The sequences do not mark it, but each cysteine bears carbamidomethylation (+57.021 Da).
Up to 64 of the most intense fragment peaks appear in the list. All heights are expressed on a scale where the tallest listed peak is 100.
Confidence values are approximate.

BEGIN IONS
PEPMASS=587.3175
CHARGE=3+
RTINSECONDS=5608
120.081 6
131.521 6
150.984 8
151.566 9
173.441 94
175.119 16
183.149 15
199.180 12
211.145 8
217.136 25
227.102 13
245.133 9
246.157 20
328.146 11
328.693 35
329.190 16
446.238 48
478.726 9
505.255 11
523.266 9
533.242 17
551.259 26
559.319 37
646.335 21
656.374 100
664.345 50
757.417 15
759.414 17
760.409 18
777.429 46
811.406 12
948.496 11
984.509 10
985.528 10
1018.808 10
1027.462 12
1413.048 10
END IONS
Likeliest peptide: EGNLHIIPETPLAEAR, probability 99%
PTMs: none
Molecular formula: C77H126N22O25
Calculated mass: 1758.9264 Da
Error: +2.4 ppm
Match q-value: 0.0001
Observed mass: 1758.931 Da
Annotated peaks: 175.119 [y1] | 183.149 [IP-CO internal] | 211.145 [IP internal] | 227.102 [PE internal] | 246.157 [y2] | 328.693 [y6 2+] | 446.238 [y4] | 523.266 [a5] | 533.242 [b5-H2O] | 551.259 [b5] | 559.319 [y5] | 646.335 [b6-H2O] | 656.374 [y6] | 664.345 [b6] | 757.417 [y7] | 759.414 [b7-H2O] | 760.409 [b7-NH3] | 777.429 [b7] | 985.528 [b9-H2O]

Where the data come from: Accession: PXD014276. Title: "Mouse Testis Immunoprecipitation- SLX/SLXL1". Species: Mus musculus. Experimental condition: material: testis lysate; treatment: SLX/SLXL1 antibody immunoprecipitation. The peptides come from proteins digested with trypsin. MS/MS fragmentation: HCD.